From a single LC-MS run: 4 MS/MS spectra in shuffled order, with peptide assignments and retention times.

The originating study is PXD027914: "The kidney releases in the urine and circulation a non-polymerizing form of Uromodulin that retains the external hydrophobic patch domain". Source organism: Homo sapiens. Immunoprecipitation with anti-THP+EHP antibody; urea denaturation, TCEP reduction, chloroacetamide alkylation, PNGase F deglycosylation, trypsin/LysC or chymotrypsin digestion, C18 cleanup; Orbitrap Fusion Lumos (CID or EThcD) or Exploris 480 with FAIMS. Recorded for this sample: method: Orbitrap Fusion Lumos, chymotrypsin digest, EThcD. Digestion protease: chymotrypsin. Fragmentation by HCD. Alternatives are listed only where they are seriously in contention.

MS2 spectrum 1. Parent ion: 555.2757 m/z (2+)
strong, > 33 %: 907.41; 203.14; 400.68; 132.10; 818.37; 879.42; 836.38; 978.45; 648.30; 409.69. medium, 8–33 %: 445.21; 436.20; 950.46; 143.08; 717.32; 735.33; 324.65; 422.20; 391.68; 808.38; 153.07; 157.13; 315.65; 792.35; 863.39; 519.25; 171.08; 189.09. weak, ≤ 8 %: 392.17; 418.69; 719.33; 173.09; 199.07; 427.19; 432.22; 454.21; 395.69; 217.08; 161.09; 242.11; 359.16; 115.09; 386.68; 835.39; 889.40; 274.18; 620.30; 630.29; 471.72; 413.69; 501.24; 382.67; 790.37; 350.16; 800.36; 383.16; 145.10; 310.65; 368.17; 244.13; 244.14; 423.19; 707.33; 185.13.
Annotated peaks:
mz,ion
132.10,y(1) +L
203.14,y(2) +A
274.18,y(3) +A
244.14,b(2) +SR
432.22,b(4) +ST
519.25,b(5) +S
648.30,b(6) +E
324.65,b(6)(2+)
735.33,b(7) +S
368.17,b(7)(2+)
836.38,b(8) +T
418.69,b(8)(2+)
907.41,b(9) +A
454.21,b(9)(2+)
978.45,b(10) +A
185.13,y(2)-H2O
501.24,b(5)-H2O
630.29,b(6)-H2O
315.65,b(6)-H2O(2+)
717.32,b(7)-H2O
359.16,b(7)-H2O(2+)
818.37,b(8)-H2O
409.69,b(8)-H2O(2+)
889.40,b(9)-H2O
445.21,b(9)-H2O(2+)
620.30,a(6)
707.33,a(7)
808.38,a(8)
879.42,a(9)
950.46,a(10)
115.09,int AA-CO
143.08,int AA
145.10,int TA-CO
161.09,int ST-CO
171.08,int ST-H2O
173.09,int TA
189.09,int ST
199.07,int SE-H2O
217.08,int SE
244.13,int TAA
Proposed peptide: SRSTSESTAAL
Est. probability: 99%
Recorded at 8.0 min

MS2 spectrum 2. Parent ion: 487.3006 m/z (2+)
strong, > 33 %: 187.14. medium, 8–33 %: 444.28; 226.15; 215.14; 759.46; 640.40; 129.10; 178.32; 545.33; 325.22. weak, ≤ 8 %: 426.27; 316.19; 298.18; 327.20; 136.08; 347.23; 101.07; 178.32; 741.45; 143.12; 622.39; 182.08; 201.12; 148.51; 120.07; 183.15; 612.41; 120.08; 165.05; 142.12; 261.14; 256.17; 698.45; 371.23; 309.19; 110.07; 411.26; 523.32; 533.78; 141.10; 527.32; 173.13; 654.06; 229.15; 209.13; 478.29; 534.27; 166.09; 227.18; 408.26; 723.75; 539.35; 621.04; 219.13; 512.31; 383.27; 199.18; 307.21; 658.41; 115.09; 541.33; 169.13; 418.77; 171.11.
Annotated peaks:
mz,ion
120.07,y(1) +T
219.13,y(2) +V
347.23,y(3) +K
444.28,y(4) +P
545.33,y(5) +T
658.41,y(6) +L
759.46,y(7) +T
215.14,b(2) +TI
316.19,b(3) +T
201.12,y(2)-H2O
426.27,y(4)-H2O
527.32,y(5)-H2O
640.40,y(6)-H2O
741.45,y(7)-H2O
371.23,y(7)-H2O(2+)
298.18,b(3)-H2O
411.26,b(4)-H2O
512.31,b(5)-H2O
418.77,b(8)-H2O(2+)
187.14,a(2)
478.29,prec-H2O(2+)
226.15,int PK
309.19,int TPK-H2O
325.22,int PKV
327.20,int TPK
Proposed peptide: TITLTPKVT
Est. probability: 99%
Recorded at 39.7 min

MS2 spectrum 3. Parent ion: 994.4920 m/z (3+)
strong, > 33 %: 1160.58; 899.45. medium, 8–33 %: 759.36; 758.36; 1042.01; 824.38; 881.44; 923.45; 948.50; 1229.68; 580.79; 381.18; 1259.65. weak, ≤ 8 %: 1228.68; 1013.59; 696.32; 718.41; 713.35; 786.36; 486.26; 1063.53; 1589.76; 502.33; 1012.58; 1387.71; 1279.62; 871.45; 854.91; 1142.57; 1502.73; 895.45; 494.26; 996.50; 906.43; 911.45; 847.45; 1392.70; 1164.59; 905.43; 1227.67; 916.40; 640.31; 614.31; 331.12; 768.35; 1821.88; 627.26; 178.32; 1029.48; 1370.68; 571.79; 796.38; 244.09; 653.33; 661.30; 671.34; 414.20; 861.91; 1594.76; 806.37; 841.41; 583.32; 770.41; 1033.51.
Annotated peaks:
mz,ion
502.33,y(4)
718.41,y(6) +SE
847.45,y(7) +E
948.50,y(8) +T
1063.53,y(9) +D
1160.58,y(10) +P
580.79,y(10)(2+)
1259.65,y(11) +V
1387.71,y(12) +Q
1502.73,y(13) +D
1589.76,y(14) +S
1042.01,y(19)(2+)
414.20,b(4)
671.34,b(6) +KE
786.36,b(7) +D
899.45,b(8) +I
996.50,b(9) +P
1164.59,b(11) +PA
1279.62,b(12) +D
640.31,b(12)(2+)
1392.70,b(13) +L
1594.76,b(15) +SD
861.91,b(16)(2+) +Q
1821.88,b(17) +V
911.45,b(17)(2+)
1142.57,y(10)-H2O
571.79,y(10)-H2O(2+)
1370.68,y(12)-NH3
1033.51,y(19)-NH3(2+)
653.33,b(6)-H2O
768.35,b(7)-H2O
881.44,b(8)-H2O
871.45,a(8)
244.09,int DQ
331.12,int SDQ
381.18,int PPAD
486.26,int KEDI
494.26,int PPADL
Proposed peptide: EGVQKEDIPPADLSDQVPDTESETRIL
Est. probability: 99%
Recorded at 91.1 min

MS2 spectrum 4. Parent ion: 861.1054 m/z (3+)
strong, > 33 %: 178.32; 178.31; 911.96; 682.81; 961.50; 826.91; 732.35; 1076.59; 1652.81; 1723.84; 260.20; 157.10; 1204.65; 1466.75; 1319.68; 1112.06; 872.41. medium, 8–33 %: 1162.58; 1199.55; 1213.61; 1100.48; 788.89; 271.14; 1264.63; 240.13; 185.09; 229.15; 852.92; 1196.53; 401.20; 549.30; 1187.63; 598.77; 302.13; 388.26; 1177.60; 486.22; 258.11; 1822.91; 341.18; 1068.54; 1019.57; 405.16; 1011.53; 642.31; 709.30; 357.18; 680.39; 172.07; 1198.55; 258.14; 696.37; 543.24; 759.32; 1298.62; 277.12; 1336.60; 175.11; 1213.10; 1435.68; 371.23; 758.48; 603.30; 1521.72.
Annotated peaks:
mz,ion
260.20,y(2) +KL
388.26,y(3) +Q
758.48,y(6) +EKI
1019.57,y(9) +SSS
1076.59,y(10) +G
1204.65,y(11) +Q
1319.68,y(12) +D
1466.75,y(13) +F
1652.81,y(15) +GE
826.91,y(15)(2+)
1723.84,y(16) +A
1822.91,y(17) +V
911.96,y(17)(2+)
961.50,y(18)(2+) +V
1068.54,y(20)(2+) +DV
1112.06,y(21)(2+) +S
1162.58,y(22)(2+) +T
1213.10,y(23)(2+) +T
157.10,b(2) +GV
258.14,b(3) +T
371.23,y(3)-NH3
1187.63,y(11)-NH3
240.13,b(3)-H2O
341.18,b(4)-H2O
543.24,b(6)-H2O
642.31,b(7)-H2O
258.11,int AGE
277.12,int EF
302.13,int SDV
357.18,int VAGE
401.20,int SDVV
405.16,int TTSD
1213.61,y(23)(2+) isotope
Proposed peptide: GVTTSDVVVAGEFDQGSSSEKIQKL
Est. probability: 99%
Recorded at 74.0 min